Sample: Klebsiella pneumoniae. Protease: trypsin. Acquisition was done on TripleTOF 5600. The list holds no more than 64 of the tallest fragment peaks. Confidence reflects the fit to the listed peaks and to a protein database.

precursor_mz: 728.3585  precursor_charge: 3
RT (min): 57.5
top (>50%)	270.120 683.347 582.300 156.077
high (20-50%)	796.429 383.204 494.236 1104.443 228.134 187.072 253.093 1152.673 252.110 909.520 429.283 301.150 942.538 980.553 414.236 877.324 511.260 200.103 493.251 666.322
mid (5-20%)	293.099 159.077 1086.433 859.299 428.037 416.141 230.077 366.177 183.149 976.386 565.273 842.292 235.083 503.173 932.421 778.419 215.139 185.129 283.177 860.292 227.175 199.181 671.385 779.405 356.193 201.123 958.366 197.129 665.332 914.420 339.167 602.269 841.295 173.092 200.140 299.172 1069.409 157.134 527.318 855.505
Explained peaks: y1 156.08, internal AL-CO 157.13, a2 159.08, internal TA 173.09, internal AL 185.13, b2 187.07, internal LT-H2O 197.13, internal LL-CO 199.18, internal AQ 200.10, internal VQ-CO 200.14, internal LT 215.14, internal LL 227.18, internal VQ 228.13, internal ND 230.08, y2-H2O 252.11, y2-NH3 253.09, y2 270.12, internal QVA 299.17, internal TAQ 301.15, internal QIN 356.19, y3-NH3 366.18, y3 383.20, internal LTAQ 414.24, b4 416.14, y4-H2O 493.25, y4-NH3 494.24, b5 503.17, y4 511.26, y5-NH3 565.27, y5 582.30, y6-H2O 665.33, y6-NH3 666.32, y6 683.35, y7-H2O 778.42, y7-NH3 779.41, y7 796.43, b9-H2O 859.30, b9-NH3 860.29, b9 877.32, y8 909.52, b10-H2O 958.37, b10 976.39, y9 980.55, b11-H2O 1086.43, b11 1104.44
Leading candidate: GENDSGSTEVQVALLTAQINH
Match probability: 99%
Modified residues: none
Elemental formula: C90H147N27O36
Calculated mass: 2182.0502 Da
Precursor error: +1.6 ppm
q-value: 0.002
Protein: Small ribosomal subunit protein uS15 (rpsO, A6TEI4)
Residues: 18-38
Protein's organism: Klebsiella pneumoniae
Observed mass: 2182.054 Da
Termini: one end was not made by the enzyme
Order not shown by the fragments: G1-E2, N3-D4, G6-E9